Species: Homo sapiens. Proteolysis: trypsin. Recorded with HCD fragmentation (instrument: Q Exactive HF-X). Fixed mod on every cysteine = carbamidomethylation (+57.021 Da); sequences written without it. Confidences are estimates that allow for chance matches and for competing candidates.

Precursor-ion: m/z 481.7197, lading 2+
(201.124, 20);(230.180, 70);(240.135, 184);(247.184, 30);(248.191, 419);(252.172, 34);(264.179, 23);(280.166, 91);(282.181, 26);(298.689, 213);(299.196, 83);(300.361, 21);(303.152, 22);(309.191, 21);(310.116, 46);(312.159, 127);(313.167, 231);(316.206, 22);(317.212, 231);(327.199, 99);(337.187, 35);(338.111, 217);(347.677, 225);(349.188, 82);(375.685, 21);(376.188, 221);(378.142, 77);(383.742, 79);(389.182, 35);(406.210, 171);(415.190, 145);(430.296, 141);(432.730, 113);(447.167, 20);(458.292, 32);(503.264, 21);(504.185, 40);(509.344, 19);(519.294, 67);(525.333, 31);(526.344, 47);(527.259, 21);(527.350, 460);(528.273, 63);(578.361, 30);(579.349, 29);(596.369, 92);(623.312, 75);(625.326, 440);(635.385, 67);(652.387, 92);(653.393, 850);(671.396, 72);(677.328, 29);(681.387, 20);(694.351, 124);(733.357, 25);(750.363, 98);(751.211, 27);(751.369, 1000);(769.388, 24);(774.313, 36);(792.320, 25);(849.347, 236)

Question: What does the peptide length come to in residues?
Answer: It contains 8 residues.

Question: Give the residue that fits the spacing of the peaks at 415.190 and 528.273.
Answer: A residue mass of 113.084, that of leucine or isoleucine (L/I), matches the observed gap of 113.083.

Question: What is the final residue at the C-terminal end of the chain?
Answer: Lysine (K)

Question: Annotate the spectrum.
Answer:
y2	248.191
y3	415.190
y4	528.273
y5	625.326
y5^2	313.167
y6	792.320
y7	849.347
b3	338.111
y2-H2O	230.180
y3-H3PO4	317.212
y4-H3PO4	430.296
y5-H3PO4	527.350
y5-H3PO4^2	264.179
y6-H3PO4	694.351
y6-H2O	774.313
y6-H3PO4^2	347.677
y7-H3PO4	751.369
y7-H3PO4^2	376.188
b3-H3PO4	240.135
b4-H3PO4	337.187
a3	310.116
precursor-H3PO4^2	432.730
internal S(ph)PL	378.142

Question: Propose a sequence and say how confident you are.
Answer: IGS(ph)PLS(ph)PK(+4)
Assignment confidence: near certain

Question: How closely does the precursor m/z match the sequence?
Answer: The error is +2.5 ppm, given a calculated m/z of 481.7185.